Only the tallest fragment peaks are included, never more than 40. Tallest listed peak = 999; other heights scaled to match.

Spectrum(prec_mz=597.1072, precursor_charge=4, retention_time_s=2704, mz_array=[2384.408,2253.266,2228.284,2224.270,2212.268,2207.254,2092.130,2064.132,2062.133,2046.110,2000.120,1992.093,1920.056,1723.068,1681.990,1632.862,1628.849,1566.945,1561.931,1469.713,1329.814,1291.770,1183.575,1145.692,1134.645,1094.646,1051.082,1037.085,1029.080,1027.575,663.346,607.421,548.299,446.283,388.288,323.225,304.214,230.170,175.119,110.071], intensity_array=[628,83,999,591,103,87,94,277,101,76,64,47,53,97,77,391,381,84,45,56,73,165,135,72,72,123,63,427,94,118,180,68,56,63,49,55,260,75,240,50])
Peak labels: 175.119 y1 | 663.346 y5 | 1291.770 y8 | 548.299 b2 | 1094.646 b4 | 1723.068 b7
Assignment: (tmtpro)-QDK(tmtpro)NPVK(tmtpro)PLYDR - 90%
PTMs: a TMTpro tag on the N-terminus, a TMTpro tag on K3 and a TMTpro tag on K7 | Chemical formula: C89[13C]21H180N22[15N]6O29 | Calculated mass: 2384.3998 Da | Intensity explained: 13% | Source protein: Family with sequence similarity 13, member C (Fam13c, A0ABK0LGU6) | Species: Rattus norvegicus | Observed mass: 2384.400 Da

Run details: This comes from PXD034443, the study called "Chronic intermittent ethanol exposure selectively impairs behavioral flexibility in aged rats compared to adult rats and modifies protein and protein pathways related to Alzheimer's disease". The sample analysed here came from Rattus norvegicus. Sample details: material: hippocampus; time: young adult (8 weeks old at start); tmt mix: ethanol gavage and water gavage rats; fraction: 11. Digestion protease: trypsin. Instrument: Q Exactive HF.